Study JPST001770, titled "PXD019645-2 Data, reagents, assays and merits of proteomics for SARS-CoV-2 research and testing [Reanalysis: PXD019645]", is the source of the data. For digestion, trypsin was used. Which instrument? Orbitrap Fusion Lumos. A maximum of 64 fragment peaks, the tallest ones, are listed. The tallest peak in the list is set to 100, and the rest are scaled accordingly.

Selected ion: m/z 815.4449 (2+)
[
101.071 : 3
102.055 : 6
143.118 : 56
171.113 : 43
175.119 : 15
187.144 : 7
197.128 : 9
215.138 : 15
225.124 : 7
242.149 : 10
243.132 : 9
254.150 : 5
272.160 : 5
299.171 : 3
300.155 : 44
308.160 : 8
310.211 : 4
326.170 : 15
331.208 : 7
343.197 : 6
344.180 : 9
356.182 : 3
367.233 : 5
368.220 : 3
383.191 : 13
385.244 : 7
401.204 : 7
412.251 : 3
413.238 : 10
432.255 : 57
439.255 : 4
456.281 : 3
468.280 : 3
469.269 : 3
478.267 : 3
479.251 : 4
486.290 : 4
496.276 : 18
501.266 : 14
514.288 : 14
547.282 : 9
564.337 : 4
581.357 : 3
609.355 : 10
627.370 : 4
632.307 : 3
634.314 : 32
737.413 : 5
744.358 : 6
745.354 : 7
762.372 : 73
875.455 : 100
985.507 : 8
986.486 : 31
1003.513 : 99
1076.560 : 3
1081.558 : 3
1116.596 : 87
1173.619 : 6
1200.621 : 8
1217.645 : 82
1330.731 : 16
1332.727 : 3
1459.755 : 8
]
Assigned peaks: {"175.12": "y1", "331.21": "y3", "432.26": "y4", "547.28": "y5", "634.31": "y6", "762.37": "y7", "875.46": "y8", "1003.51": "y9", "1116.60": "y10", "1217.65": "y11", "1330.73": "y12", "171.11": "b2", "300.16": "b3", "413.24": "b4", "514.29": "b5", "627.37": "b6", "744.36": "y7-H2O", "985.51": "y9-H2O", "986.49": "y9-NH3", "1200.62": "y11-NH3", "496.28": "b5-H2O", "609.36": "b6-H2O", "737.41": "b7-H2O", "143.12": "a2", "272.16": "a3", "385.24": "a4", "486.29": "a5", "187.14": "internal LT-CO", "197.13": "internal LT-H2O", "215.14": "internal LT", "225.12": "internal IE-H2O", "242.15": "internal LQ", "243.13": "internal IE", "326.17": "internal ELT-H2O", "343.20": "internal TLQ", "344.18": "internal ELT", "456.28": "internal LTLQ", "101.07": "imm. Q", "102.06": "imm. E"}
Peptide call: GIELTLQIQSDTGVR
Posterior probability: 0.99
Molecular formula: C69H120N20O25 | Theoretical neutral mass: 1628.8733 Da | Precursor error: +1.2 ppm | Matched intensity: 88% | Backbone bonds with an ion: 12 of 14 | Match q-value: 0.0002 | Precursor neutral mass: 1628.875 Da